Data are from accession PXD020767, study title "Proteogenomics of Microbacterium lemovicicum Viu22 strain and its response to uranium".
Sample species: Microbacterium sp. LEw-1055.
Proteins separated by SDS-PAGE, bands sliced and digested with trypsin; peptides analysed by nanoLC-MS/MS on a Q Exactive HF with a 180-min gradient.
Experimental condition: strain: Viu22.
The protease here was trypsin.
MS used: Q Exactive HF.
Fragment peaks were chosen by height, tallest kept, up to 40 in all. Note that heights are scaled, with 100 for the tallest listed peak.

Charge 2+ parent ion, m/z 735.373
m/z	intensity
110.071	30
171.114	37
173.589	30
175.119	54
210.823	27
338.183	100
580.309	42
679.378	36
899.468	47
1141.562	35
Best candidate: IGTGGGQGYVLEYR
Reliability: 0.99
Other contenders: none found
Modified residues: none
Molecular formula: C65H100N18O21
Calculated mass: 1468.7310 Da
Explained intensity: 80%
Backbone bonds with an ion: 7 of 13
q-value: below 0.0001
Residues whose order the peaks leave open: I1-G2, T3-G4, G5-Q7, G8-Y9, L11-E12
Identified fragments: 171.114 [b2], 175.119 [y1], 338.183 [y2], 580.309 [y4], 679.378 [y5], 899.468 [y7], 1141.562 [y10]